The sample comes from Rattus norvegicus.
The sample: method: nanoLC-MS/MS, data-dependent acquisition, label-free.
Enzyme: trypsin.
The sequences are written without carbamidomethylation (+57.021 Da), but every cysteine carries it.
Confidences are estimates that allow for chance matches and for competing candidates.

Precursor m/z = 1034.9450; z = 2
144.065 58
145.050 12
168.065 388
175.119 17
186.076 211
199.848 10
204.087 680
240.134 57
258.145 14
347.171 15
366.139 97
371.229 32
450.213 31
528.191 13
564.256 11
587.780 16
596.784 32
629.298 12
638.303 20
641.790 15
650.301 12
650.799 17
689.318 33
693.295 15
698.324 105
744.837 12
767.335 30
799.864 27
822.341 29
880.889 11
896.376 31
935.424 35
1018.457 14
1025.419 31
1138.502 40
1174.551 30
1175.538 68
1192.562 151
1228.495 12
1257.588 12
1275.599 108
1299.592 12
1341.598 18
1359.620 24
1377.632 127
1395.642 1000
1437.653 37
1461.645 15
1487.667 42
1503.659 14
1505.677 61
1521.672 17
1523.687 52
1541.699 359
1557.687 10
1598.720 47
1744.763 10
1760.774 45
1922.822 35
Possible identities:
1. EKIEEN(+876.32)GSMR (very likely)
Elemental formula: C81H137N17O43S
Theoretical neutral mass: 2067.8777 Da
Precursor error: -1.1 ppm
Intensity explained: 78%
Order not fixed by the main ion series: E1-K2, G7-M9
Peaks accounted for: {"144.065": "HexNAc fragment oxonium", "168.065": "HexNAc-2H2O oxonium", "175.119": "y1", "186.076": "HexNAc-H2O oxonium", "204.087": "HexNAc oxonium", "240.134": "b2-H2O", "258.145": "b2", "366.139": "HexHexNAc oxonium", "371.229": "b3", "450.213": "y4", "528.191": "Hex2HexNAc oxonium", "564.256": "y5", "596.784": "Y0^2+", "693.295": "y6", "698.324": "Y1^2+", "799.864": "Y2^2+", "822.341": "y7", "880.889": "Y3^2+", "935.424": "y8", "1018.457": "b9", "1192.562": "Y0", "1395.642": "Y1", "1541.699": "Y1+Fuc", "1598.720": "Y2", "1760.774": "Y3", "1922.822": "Y4"}